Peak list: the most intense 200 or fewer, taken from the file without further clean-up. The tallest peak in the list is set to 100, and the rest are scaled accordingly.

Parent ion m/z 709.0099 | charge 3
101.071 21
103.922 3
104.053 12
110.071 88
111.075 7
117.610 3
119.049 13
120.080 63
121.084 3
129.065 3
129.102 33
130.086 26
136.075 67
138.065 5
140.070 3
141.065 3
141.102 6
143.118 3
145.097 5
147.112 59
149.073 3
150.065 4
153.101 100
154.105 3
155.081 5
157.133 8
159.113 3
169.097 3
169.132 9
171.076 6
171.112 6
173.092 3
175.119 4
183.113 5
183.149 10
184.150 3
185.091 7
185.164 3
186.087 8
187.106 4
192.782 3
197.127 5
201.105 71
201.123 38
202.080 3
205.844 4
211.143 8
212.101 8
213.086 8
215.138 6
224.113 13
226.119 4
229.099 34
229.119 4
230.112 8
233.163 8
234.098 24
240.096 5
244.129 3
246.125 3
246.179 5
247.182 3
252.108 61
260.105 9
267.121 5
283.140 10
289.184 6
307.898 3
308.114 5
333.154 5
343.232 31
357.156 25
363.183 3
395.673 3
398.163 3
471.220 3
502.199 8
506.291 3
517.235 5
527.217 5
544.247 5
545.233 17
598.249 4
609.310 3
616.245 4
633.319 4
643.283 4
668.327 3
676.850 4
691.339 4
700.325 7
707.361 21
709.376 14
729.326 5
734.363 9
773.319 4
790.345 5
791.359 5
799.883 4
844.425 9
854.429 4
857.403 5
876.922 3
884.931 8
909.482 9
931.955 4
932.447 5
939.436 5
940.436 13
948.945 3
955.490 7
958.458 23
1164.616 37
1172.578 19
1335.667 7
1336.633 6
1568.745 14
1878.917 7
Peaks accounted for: 147.112 -> y1 +K, 246.179 -> y2 +V, 343.232 -> y3 +P, 506.291 -> y4 +Y, 707.361 -> y6 +SN, 844.425 -> y7 +H, 958.458 -> y8 +N, 1335.667 -> y11 +YTI, 668.327 -> y11++, 884.931 -> y15++, 229.099 -> b2 +PM, 357.156 -> b3 +Q, 643.283 -> b6 +TAN, 790.345 -> b7 +F, 129.102 -> y1-H2O, 130.086 -> y1-NH3, 471.220 -> y8-NH3++, 1878.917 -> y16-H2O, 773.319 -> b7-NH3, 201.105 -> a2, 145.097 -> int(TA-CO), 155.081 -> int(TA-H2O), 169.132 -> int(PV-CO), 173.092 -> int(TA), 186.087 -> int(AN), 197.127 -> int(PV), 202.080 -> int(SN), 212.101 -> int(QT-H2O), 215.138 -> int(TI), 224.113 -> int(NH-CO), 230.112 -> int(QT), 252.108 -> int(NH), 260.105 -> int(MQ), 333.154 -> int(ANF), 502.199 -> int(HSNY), 101.071 -> immonium Q, 104.053 -> immonium M, 110.071 -> immonium H, 120.080 -> immonium F, 136.075 -> immonium Y, 111.075 -> immonium H isotope, 121.084 -> immonium F isotope
Leading candidate: PMQTANFYTINHSNYPVK (99%)
Mods: none
Chemical formula: C96H141N25O28S
Monoisotopic mass: 2124.0099 Da
Precursor error: -0.9 ppm
Intensity explained: 57%
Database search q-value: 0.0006
Precursor neutral mass: 2124.008 Da
Order not fixed by the main ion series: P1-M2, T4-N6, Y8-I10, S13-N14

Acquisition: Cleaved with trypsin. Instrument | Q Exactive. Fragments with a clear isotope pattern were recalculated as singly charged ions.